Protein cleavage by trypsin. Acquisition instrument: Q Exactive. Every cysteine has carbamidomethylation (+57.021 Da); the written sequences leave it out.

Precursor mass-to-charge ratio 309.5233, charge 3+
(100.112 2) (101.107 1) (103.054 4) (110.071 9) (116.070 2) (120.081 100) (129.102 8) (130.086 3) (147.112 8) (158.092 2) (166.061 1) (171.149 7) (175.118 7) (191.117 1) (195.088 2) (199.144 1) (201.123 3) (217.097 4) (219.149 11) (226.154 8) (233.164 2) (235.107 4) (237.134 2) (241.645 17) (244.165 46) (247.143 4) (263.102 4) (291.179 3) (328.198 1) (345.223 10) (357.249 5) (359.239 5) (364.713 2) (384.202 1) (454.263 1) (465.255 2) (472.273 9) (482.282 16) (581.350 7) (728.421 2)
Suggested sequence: VVFVHGLR, 99%
Modifications: none; Calculated monoisotopic mass: 925.5498 Da; Error: -1.8 ppm; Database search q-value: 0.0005; Observed mass: 925.548 Da; Order not fixed by the main ion series: G6-L7
Peak annotations: 110.071 Imm-H | 120.081 Imm-F | 158.092 y1-17 | 171.149 a2 | 175.118 y1 | 195.088 internal HG | 199.144 b2 | 219.149 internal VF-28 | 237.134 internal VH | 241.645 y4^2+ | 247.143 internal VF | 291.179 y5^2+ | 328.198 b3-18 | 345.223 y3 | 364.713 y6^2+ | 384.202 internal FVH | 465.255 y4-17 | 482.282 y4 | 581.350 y5 | 728.421 y6